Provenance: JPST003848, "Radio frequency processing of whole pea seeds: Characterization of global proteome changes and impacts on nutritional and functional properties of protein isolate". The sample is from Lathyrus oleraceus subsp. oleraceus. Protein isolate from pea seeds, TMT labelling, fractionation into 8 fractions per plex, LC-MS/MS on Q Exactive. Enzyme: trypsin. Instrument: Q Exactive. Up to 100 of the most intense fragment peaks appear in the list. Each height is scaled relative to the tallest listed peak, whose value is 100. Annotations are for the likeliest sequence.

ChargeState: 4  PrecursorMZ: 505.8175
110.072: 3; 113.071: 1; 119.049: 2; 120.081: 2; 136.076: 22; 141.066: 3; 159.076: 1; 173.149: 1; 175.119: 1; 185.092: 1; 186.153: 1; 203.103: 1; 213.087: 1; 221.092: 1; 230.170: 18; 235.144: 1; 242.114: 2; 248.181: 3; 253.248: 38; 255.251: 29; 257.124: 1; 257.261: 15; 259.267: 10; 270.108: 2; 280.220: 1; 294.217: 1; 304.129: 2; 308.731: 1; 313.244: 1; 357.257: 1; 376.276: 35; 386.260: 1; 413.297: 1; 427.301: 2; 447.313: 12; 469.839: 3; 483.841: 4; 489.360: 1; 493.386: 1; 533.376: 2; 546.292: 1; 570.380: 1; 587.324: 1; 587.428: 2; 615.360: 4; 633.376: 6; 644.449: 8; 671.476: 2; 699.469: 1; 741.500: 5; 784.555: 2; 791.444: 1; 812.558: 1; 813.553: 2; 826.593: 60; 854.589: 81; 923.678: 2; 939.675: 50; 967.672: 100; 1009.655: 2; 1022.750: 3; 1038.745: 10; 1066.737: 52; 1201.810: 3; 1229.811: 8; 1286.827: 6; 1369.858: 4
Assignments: y1 +K[+229.1629] (376.276); y2 +A (447.313); y4 +EG (633.376); y6 +GT (791.444); b1 +[+229.1629]-K[+229.1629] (587.428); b1^2+ (294.217); b2 +G (644.449); b3 +P (741.500); b4 +L (854.589); b5 +I (967.672); b6 +V (1066.737); b7 +Y (1229.811); b8 +G (1286.827); y4-H2O (615.360); b9-H2O (1369.858); a4 (826.593); a5 (939.675); a6 (1038.745); a7 (1201.810); GT-H2O internal (141.066); GT internal (159.076); YG internal (221.092); Imm-Y (136.076); cleaved tag (230.170)
Top candidate: [+229.1629]-K[+229.1629]GPLIVYGTEGAK[+229.1629]
Match probability: 99%
Alternative assignments: n/a
Mods: a TMT 6/10/11-plex tag on the N-terminus, a TMT 6/10/11-plex tag on K1 and a TMT 6/10/11-plex tag on K13
Backbone bonds with an ion: 11 of 12
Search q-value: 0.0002
Source protein: 60S ribosomal protein L4 (KIW84_061902, A0A9D4W4E5)
Location: 209-221
Measured neutral mass: 2019.241 Da
Residues whose order the peaks leave open: E10-G11